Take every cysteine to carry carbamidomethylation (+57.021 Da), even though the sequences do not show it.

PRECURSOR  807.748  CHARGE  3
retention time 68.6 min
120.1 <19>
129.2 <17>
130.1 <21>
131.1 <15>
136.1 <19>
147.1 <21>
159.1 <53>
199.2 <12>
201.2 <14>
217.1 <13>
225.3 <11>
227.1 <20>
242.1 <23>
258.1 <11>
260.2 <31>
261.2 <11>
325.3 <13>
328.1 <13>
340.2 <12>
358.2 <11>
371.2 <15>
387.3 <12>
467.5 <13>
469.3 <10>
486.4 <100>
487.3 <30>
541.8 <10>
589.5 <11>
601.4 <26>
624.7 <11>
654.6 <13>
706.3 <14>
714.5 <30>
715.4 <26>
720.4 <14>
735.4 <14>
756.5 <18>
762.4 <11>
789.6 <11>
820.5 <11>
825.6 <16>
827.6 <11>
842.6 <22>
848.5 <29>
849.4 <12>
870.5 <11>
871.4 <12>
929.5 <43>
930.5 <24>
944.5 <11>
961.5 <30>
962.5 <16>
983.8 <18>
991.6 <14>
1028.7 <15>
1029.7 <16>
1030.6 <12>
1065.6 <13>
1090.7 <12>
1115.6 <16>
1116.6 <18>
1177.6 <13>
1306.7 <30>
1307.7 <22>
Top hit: LQELNHLISEEWSQLDPEIK
Match probability: 0.99
Modified residues: none
Molecular formula: C108H169N27O36
Cleavages seen: 14 of 19
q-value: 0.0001
Taxon: Exaiptasia diaphana
Residues the ladder does not order: L1-Q2, L4-H6, S9-E10, P17-E18
Ions assigned: 486.4 [y4+], 159.1 [W immonium], 929.5 [y8+], 260.2 [y2+], 714.5 [y6+], 961.5 [b8+], 1306.7 [b11+], 487.3 [y4+ isotope], 848.5 [b7+], 601.4 [y5+], 930.5 [y8+ isotope], 242.1 [b2+ or y2-H2O+], 1307.7 [b11+ isotope], 842.6 [y7+], 147.1 [y1+], 129.2 [y1-H2O+], 1115.6 [y9+], 962.5 [b8+ isotope], 371.2 [b3+], 735.4 [b6+], 1177.6 [b10+], 1090.7 [y18++], 849.4 [b7+ isotope], 820.5 [a7+], 589.5 [b10++], 469.3 [y4-NH3+]

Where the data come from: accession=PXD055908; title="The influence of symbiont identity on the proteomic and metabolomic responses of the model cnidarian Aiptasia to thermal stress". Source species: Exaiptasia diaphana. Experimental condition: material: host tissue fraction (symbionts removed). For digestion, trypsin was used. MS2 spectra: HCD, acquired on Orbitrap Fusion Lumos. Expect fragment mass errors of up to 0.5 m/z.